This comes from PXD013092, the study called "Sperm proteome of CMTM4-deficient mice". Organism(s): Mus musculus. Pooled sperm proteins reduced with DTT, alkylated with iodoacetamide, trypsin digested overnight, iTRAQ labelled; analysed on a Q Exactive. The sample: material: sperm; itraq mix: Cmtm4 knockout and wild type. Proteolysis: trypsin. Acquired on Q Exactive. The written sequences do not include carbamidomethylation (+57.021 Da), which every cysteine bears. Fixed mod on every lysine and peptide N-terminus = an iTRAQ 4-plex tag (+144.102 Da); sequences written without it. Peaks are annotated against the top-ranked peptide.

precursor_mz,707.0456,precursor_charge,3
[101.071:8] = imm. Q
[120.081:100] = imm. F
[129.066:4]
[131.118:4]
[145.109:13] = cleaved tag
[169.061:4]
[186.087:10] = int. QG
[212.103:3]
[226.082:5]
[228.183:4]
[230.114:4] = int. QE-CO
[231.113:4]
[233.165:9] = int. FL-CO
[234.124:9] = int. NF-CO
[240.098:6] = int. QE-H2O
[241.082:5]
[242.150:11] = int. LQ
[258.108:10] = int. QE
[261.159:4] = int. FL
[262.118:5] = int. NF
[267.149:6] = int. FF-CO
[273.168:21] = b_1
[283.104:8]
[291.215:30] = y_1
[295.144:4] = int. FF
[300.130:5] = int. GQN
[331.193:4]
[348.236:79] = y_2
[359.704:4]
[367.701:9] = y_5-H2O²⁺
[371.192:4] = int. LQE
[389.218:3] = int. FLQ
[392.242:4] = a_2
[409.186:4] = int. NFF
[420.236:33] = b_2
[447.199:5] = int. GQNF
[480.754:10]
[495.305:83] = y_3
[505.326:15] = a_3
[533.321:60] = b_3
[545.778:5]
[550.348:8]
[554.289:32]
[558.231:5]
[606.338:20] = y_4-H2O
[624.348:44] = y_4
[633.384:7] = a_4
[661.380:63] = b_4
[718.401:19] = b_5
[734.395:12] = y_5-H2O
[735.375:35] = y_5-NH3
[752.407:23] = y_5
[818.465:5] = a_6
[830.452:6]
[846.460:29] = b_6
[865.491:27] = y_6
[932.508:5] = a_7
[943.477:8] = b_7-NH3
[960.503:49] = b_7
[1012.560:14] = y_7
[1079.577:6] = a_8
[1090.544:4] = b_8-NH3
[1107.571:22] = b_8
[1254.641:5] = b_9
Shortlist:
#1 QFLQGQNFFLQEFGK, probability 99%
PTMs: only the fixed ones | Elemental formula: C95[13C]6H147N23[15N]2O25 | Theoretical neutral mass: 2118.1142 Da | Mass error: +0.4 ppm | Bonds covered: 14 of 14 | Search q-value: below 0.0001 | From protein: Alpha-mannosidase 2C1 (Man2c1, Q91W89) | Protein positions: 348-362 | Neutral mass: 2118.115 Da